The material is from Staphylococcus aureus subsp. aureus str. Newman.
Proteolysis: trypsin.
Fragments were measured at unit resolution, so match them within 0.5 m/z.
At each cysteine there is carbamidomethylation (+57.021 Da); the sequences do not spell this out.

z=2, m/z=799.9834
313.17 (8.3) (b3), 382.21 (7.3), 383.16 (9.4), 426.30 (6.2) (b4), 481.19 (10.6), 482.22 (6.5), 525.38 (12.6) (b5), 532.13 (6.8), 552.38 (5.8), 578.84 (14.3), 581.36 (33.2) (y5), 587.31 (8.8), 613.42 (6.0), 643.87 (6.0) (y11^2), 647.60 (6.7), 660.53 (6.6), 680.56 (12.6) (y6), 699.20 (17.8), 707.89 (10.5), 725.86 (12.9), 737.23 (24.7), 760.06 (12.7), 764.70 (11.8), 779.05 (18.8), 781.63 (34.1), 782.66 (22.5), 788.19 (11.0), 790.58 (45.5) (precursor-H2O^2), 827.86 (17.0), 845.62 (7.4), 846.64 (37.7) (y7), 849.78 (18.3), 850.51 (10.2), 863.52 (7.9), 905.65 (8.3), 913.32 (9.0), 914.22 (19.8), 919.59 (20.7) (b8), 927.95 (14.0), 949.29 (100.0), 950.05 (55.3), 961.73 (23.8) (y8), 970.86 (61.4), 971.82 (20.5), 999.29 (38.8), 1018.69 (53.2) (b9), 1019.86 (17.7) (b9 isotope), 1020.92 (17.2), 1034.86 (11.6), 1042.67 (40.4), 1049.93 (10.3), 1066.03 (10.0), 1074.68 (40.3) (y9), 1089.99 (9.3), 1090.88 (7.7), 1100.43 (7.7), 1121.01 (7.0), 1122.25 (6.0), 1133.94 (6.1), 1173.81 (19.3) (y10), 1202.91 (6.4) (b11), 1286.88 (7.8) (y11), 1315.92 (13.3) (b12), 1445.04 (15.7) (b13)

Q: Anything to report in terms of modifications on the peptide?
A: Yes. Modification(s): a heavy SILAC label on R8 and a heavy SILAC label on K14.

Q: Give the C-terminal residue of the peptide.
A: Lysine, written K.

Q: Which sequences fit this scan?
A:
1. LAQLVIDR[+10.0083]VPSIEK[+8.0142] | 0.99

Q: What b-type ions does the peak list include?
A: b3, b4, b5, b8, b9, b11, b12 and b13.

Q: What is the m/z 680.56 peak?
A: The peak at m/z 680.56 comes from y6, that is, the last 6 residues (VPSIEK), charge 1+.

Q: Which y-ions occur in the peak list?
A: y5, y6, y7, y8, y9, y10 and y11.